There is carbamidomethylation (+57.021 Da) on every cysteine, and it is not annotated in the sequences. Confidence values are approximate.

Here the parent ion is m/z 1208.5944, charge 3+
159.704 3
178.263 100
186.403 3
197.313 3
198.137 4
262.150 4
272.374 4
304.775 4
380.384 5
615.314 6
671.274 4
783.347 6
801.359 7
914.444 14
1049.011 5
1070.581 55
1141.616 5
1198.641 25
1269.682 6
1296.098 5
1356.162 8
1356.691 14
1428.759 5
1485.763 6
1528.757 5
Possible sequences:
1) EGSLGDELLPLGFAEPEQQEGASAGAPSPTLELASR (good, 90%)
PTMs: none
Molecular formula: C156H247N41O58
Monoisotopic mass: 3622.7639 Da
Precursor error: -0.7 ppm
Matched intensity: 48%
Backbone bonds with an ion: 9 of 35
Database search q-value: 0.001
Measured neutral mass: 3622.761 Da
Order not shown by the fragments: E1-L8, P10-E15, P16-A22, P27-A34, S35-R36
Fragment matches:
262.15: y2
615.31: PLGFAE internal
783.35: b8-H2O
801.36: b8
914.44: b9
1070.58: y10
1141.62: y11
1198.64: y12
1269.68: y13
1356.69: y14
1528.76: b15

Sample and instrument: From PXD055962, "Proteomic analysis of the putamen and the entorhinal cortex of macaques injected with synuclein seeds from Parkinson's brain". Conditions of this sample: organism: Papio (baboon). The protein sample was treated with trypsin for digestion. Instrument and fragmentation method: Orbitrap Fusion Lumos, HCD.